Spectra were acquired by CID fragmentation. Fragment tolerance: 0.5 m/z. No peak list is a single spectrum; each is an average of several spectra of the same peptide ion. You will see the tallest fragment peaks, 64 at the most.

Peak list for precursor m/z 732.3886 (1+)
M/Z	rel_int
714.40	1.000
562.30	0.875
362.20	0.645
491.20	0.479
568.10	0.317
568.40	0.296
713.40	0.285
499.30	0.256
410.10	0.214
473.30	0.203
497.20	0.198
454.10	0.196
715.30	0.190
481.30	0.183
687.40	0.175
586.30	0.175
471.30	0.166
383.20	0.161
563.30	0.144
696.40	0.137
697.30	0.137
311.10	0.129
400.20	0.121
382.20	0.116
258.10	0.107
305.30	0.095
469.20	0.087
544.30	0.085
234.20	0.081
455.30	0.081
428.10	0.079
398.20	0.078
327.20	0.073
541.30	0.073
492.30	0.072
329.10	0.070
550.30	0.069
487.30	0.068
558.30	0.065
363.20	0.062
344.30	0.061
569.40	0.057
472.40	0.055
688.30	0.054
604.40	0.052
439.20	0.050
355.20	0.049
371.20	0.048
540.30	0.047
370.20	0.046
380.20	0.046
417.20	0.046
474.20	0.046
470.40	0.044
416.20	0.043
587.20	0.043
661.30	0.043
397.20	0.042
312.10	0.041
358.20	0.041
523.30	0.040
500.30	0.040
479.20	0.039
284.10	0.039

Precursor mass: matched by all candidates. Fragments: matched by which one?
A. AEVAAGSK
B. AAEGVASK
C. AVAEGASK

C

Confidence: almost certain, 99%
Identified fragments: 234.20 y2; 362.20 y4; 491.20 y5; 562.30 y6; 499.30 b6; 586.30 b7; 473.30 y5-H2O; 544.30 y6-H2O; 481.30 b6-H2O; 400.20 a5; 471.30 a6; 714.40 prec-H2O; 363.20 y4 13C; 474.20 y5-H2O 13C; 492.30 y5 13C; 500.30 b6 13C; 563.30 y6 13C; 587.20 b7 13C